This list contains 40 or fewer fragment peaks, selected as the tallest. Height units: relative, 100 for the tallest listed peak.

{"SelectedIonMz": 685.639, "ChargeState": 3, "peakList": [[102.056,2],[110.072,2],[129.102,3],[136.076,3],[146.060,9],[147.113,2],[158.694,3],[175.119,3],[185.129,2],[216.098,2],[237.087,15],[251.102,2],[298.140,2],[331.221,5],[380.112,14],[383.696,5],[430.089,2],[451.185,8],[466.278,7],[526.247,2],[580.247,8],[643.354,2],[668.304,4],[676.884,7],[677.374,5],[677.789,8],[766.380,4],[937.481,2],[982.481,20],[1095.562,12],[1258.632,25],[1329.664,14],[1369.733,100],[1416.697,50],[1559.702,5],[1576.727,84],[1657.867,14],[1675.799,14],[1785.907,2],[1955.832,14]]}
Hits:
1. VC[Trioxidation]EVC[Carbamidomethyl]SAYLGLHDNDRR: good
Calculated monoisotopic mass: 2053.8946 Da | Neutral mass: 2053.895 Da
Matched peaks:
ion	m/z
imm(E)	102.056
imm(H)	110.072
imm(Y)	136.076
y1	175.119
y2	331.221
b3	380.112
y8	982.481
y9	1095.562
y10	1258.632
y11	1329.664
y12	1416.697
y13-NH3	1559.702
y13	1576.727
y14	1675.799
y16	1955.832

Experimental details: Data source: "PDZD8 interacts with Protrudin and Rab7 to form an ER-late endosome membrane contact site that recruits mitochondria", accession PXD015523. Taxon: Homo sapiens. Experimental condition: strain: HCT116; material: cells; treatment: DSP crosslinking; extract: immunoprecipitation, on-bead tryptic digest. The digesting enzyme was trypsin. Analysis was carried out on Q Exactive Plus. Fragment m/z values are singly charged equivalents where a charge could be assigned, and as recorded otherwise.